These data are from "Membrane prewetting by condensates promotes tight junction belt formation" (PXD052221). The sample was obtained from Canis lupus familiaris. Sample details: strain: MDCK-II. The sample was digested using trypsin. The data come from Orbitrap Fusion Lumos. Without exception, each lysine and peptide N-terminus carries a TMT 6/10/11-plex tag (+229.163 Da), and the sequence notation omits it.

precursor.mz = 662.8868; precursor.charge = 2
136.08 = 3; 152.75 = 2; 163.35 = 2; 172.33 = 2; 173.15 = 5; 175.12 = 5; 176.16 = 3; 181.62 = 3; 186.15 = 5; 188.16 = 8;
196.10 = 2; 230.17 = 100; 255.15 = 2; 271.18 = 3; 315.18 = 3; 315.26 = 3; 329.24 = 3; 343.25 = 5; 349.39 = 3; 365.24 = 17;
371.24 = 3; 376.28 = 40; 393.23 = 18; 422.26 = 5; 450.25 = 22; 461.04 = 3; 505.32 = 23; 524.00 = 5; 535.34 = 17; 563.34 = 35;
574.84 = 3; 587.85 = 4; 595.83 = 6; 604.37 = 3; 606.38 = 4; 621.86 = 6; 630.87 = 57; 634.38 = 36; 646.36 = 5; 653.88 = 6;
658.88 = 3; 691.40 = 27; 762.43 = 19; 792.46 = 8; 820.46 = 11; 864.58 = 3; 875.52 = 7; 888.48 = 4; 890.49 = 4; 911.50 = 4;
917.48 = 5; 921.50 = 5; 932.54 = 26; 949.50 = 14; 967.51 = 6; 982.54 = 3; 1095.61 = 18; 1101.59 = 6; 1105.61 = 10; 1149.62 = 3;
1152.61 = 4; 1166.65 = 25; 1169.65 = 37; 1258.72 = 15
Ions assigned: 230.17 = cleaved tag | 376.28 = y(1) | 634.38 = b(4) | 563.34 = b(3) | 691.40 = y(3) | 932.54 = y(6) | 505.32 = y(2) | 450.25 = b(2) | 762.43 = y(4) | 393.23 = b(1) | 535.34 = a(3) | 365.24 = a(1) | 949.50 = b(6) | 820.46 = b(5) | 792.46 = a(5) | 875.52 = y(5) | 653.88 = precursor-H2O²⁺ | 422.26 = a(2) | 921.50 = a(6) | 606.38 = a(4) | 136.08 = immonium Y
What it could be: {"YGLAWEK": "99%"}
Modifications: only the fixed ones | Elemental formula: C58[13C]8H99N11[15N]2O15 | Monoisotopic mass: 1323.7593 Da | Precursor neutral mass: 1323.759 Da | Order taken from the database: none